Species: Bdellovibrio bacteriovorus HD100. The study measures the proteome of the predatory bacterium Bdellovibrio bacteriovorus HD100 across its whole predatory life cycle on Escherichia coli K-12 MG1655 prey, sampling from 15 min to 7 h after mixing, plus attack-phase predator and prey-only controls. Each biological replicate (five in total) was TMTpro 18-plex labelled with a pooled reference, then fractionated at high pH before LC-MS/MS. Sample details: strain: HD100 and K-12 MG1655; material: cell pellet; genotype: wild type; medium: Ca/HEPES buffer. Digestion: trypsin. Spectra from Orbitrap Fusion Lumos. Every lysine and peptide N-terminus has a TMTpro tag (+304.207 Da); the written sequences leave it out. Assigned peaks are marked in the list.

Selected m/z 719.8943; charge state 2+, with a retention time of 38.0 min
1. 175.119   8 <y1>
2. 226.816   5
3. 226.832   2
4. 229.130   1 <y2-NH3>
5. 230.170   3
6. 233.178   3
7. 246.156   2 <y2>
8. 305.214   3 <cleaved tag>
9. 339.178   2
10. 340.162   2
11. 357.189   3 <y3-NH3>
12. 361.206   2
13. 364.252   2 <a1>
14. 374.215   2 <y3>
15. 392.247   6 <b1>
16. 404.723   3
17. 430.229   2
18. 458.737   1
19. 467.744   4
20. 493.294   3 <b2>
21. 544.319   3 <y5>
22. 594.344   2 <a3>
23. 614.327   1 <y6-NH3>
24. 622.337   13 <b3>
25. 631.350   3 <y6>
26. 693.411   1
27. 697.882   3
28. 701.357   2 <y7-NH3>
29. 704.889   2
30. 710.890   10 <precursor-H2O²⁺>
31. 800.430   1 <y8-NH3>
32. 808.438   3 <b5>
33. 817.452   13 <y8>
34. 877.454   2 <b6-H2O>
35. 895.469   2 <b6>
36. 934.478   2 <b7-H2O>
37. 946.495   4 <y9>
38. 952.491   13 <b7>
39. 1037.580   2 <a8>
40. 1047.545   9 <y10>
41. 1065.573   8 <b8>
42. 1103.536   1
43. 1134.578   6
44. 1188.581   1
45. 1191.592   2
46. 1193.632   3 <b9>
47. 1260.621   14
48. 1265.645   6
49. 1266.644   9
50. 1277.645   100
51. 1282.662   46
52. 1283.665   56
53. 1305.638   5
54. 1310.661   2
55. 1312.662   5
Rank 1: STEVSSGIQAR, firm
Molecular formula: C53[13C]7H104N16[15N]2O22
Calculated monoisotopic mass: 1437.7748 Da
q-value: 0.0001
Protein's organism: Bdellovibrio bacteriovorus
Neutral mass: 1437.774 Da
Order taken from the database: V4-S5